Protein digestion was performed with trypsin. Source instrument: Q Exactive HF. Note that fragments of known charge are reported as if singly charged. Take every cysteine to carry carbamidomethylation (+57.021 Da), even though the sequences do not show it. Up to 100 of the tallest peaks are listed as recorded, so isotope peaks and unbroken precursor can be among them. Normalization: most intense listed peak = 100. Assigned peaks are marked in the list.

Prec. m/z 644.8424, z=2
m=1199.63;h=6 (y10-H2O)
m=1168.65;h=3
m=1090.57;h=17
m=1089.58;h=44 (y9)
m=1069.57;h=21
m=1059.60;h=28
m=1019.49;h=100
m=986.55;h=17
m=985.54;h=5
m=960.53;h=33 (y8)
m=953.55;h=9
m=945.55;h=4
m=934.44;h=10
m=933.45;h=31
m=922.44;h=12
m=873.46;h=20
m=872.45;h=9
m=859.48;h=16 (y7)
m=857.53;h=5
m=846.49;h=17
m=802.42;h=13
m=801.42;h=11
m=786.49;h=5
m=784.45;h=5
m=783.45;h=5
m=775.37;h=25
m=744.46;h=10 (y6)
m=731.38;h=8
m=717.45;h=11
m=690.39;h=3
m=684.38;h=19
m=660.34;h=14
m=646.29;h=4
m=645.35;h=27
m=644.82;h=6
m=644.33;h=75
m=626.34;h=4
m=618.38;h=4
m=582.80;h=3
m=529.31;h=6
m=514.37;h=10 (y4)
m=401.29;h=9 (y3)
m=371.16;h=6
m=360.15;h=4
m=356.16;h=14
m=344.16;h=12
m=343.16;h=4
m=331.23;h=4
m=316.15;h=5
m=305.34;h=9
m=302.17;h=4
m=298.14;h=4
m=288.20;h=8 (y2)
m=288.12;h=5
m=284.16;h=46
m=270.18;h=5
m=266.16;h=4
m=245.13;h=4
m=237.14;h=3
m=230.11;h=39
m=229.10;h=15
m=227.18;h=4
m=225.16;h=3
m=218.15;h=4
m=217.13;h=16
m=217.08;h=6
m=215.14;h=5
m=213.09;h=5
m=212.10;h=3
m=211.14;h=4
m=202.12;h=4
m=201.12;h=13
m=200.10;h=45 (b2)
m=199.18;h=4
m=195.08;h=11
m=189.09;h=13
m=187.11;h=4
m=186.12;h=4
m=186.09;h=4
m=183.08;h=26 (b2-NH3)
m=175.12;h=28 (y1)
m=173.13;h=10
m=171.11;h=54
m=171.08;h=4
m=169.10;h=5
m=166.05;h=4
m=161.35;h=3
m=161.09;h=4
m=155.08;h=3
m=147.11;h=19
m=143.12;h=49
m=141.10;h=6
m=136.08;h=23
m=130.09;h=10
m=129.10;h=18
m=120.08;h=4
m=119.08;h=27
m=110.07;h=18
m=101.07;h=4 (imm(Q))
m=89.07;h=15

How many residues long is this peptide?
The peptide has 11 residues.

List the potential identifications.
{"AQETDTELLLR": 0.99}

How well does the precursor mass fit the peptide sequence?
With a calculated m/z of 644.8408, the error comes to +2.5 ppm.

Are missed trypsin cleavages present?
None were missed.

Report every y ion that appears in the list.
y1, y2, y3, y4, y6, y7, y8 and y9.